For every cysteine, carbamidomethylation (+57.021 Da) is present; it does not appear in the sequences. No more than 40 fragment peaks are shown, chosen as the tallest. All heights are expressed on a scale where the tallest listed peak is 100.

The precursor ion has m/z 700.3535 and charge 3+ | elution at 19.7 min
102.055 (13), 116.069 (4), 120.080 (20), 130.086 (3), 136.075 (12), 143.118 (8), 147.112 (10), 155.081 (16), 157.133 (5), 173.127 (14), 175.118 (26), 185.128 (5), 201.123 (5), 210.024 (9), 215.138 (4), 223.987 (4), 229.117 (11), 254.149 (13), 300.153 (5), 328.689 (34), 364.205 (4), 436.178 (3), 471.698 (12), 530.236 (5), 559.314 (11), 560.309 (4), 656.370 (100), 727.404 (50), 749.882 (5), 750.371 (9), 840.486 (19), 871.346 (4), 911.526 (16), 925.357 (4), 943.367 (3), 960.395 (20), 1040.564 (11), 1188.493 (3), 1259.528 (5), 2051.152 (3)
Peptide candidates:
1. GPVDNDGFSAVEAIAPGVIDR [very high]
Molecular formula: C91H143N25O32
Matched intensity: 78%
Bond coverage: 10 of 20
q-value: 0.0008
Annotated peaks:
| m/z | ion |
|---|---|
| 102.055 | immonium E |
| 120.080 | immonium F |
| 155.081 | b2 |
| 157.133 | internal-AI-CO |
| 175.118 | y1 |
| 185.128 | internal-AI |
| 201.123 | internal-VE-CO |
| 229.117 | internal-VE |
| 254.149 | b3 |
| 300.153 | internal-AVE |
| 328.689 | y6(2+) |
| 364.205 | y7(2+) |
| 559.314 | y5 |
| 656.370 | y6 |
| 727.404 | y7 |
| 840.486 | y8 |
| 871.346 | b9-H2O |
| 911.526 | y9 |
| 943.367 | b10-NH3 |
| 960.395 | b10 |
| 1040.564 | y10 |
| 1188.493 | b12 |
| 1259.528 | b13 |

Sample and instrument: Species listed for the study: Dictyostelium discoideum and Salmonella enterica subsp. enterica serovar Typhimurium str. 14028S. Conditions of this sample: fraction: gel slice 5. Digestion was done with trypsin. Instrument used: Q Exactive. Fragmentation used: HCD.